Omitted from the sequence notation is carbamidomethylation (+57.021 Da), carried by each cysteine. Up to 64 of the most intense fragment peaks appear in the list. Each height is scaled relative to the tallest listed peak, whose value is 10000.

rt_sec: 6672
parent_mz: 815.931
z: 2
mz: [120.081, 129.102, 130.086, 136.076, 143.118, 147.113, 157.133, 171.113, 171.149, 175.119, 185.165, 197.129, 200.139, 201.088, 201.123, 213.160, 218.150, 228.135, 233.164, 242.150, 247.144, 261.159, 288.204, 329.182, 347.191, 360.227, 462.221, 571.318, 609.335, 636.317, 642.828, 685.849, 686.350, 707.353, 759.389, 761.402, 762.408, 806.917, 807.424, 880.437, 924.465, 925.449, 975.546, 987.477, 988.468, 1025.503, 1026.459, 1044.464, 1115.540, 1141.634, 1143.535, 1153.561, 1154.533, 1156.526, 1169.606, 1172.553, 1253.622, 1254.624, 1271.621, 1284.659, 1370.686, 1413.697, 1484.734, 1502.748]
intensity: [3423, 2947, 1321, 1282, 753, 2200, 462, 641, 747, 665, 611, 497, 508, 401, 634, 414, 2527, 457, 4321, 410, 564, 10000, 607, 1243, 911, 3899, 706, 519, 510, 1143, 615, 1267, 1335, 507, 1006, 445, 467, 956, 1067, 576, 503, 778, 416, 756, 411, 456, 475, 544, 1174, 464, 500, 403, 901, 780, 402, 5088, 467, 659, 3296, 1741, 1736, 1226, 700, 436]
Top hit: LFVVGGAGSLFVDEAK with a sodium ion in place of a proton (+21.982 Da) (unlocalised) - fairly high
Ion assignments: 261.159: b2 | 1172.553: y12 | 233.164: a2 | 360.227: b3 | 120.081: immonium F | 1271.621: y13 | 129.102: y1-H2O | 218.150: y2 | 147.113: y1 | 1284.659: b13 | 1370.686: y14 | 686.350: y14^2 iso1 | 130.086: y1-NH3 | 685.849: y14^2 | 329.182: y3-H2O | 1413.697: b14 | 1115.540: y11 | 636.317: y13^2 | 807.424: precursor-H2O^2 iso1 | 759.389: y15^2 | 806.917: precursor-H2O^2 | 347.191: y3 | 1154.533: y12-H2O | 987.477: y9 | 1484.734: b15 | 1254.624: y13-H2O iso1 | 201.123: y2-NH3 | 247.144: internal FV | 200.139: y2-H2O | 1253.622: y13-H2O | 201.088: internal EA

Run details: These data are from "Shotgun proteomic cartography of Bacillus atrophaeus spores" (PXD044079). organism=Bacillus atrophaeus ATCC 9372. Sample conditions: strain: ATCC 9372; material: spores; extract: SDS-PAGE single band, trypsin digest. Digest: trypsin. The data come from Q Exactive HF.